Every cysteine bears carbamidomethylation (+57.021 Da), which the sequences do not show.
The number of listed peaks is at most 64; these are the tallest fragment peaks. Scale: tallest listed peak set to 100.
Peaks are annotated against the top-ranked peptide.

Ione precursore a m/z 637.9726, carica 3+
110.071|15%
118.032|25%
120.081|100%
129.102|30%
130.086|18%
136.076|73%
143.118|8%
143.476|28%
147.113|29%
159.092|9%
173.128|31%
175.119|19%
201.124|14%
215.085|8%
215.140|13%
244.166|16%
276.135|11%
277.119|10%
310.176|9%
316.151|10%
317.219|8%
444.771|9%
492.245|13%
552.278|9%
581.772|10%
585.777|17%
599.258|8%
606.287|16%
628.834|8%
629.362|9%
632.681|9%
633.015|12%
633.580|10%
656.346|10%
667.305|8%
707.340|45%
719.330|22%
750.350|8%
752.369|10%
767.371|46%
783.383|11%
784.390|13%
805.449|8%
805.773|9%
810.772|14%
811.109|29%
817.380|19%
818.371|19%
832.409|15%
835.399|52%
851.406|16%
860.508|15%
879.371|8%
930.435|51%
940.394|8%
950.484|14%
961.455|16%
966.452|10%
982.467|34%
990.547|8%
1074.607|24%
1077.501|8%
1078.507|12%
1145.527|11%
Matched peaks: 147.113 y1 +K, 317.219 y3 +AV, 606.287 y5 +CE, 707.340 y6 +T, 835.399 y7 +Q, 982.467 y8 +F, 1145.527 y9 +Y, 492.245 b4, 767.371 b6 +FQ, 930.435 b7 +Y, 1077.501 b8 +F, 129.102 y1-H2O, 130.086 y1-NH3, 817.380 y7-H2O, 818.371 y7-NH3, 750.350 b6-NH3, 276.135 int(FQ), 120.081 imm(F), 136.076 imm(Y)
Best hit: KYEAFQYFQTCEAVK
Reliability: high
Modifications: only the fixed ones; Theoretical neutral mass: 1910.8873 Da; Precursor mass error: +4.5 ppm; Intensity explained: 50%; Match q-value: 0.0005; Order not shown by the fragments: K1-A4, F5-Q6, C11-E12, A13-V14

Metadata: Organism(s): Caenorhabditis elegans. Sample conditions: treatment: BS3 cross-linking; dose: 0.5 mM BS3; extract: in-gel trypsin digest of cross-linked bands. Enzyme used for proteolysis: trypsin. The peptides were measured on Orbitrap Ascend.